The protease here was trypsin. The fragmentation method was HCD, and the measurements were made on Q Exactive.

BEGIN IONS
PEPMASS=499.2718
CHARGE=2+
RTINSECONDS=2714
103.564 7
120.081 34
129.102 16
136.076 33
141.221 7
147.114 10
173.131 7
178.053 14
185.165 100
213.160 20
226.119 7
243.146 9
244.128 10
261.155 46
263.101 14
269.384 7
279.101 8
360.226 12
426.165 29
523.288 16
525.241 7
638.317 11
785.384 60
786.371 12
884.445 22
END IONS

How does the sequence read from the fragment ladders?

Neutral precursor mass: 996.529 Da, from m/z 499.2718 at charge 2+.

y series from the C-terminal end, starting value H2O + H+ (19.018):
y1 147.114: +128.096 = K
y2 261.155: +114.041 = N
y4 523.288: +262.133 = a gap that could be V + Y
y6 785.384: +262.096 = a gap that could be D + F, or M + M
y7 884.445: +99.061 = V
Difference between MH+ and the last y ion: 113.09 = L/I

b fragments, read from the N-terminus, starting with one proton (1.007):
b2 213.160: +212.153 = a gap that could be L/I + V
b3 360.226: +147.066 = F
b5 638.317: +278.091 = a gap that could be D + Y, or F + M, or M + M(+15.99)
From the last b ion up to MH+ less water: 341.21 = a gap (residues unknown)

Given the precursor mass, the b ion at 360.226 and the y ion at 523.288 break bonds that are 115.03 apart: D
Given the precursor mass, the b ion at 638.317 and the y ion at 523.288 break bonds that are 163.06 apart: Y
Given the precursor mass, the b ion at 638.317 and the y ion at 261.155 break bonds that are 99.07 apart: V

Matched peptide: LVFDYVNK. Calculated mass: 996.528 Da. Note that the steps do not separate L from I.

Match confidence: confident
Assignments: {"120.081": "immonium F", "129.102": "y1-H2O", "136.076": "immonium Y", "147.114": "y1", "185.165": "a2", "213.160": "b2", "243.146": "y2-H2O", "244.128": "y2-NH3", "261.155": "y2", "263.101": "internal-FD", "360.226": "b3", "426.165": "internal-FDY", "523.288": "y4", "638.317": "b5", "785.384": "y6", "884.445": "y7"}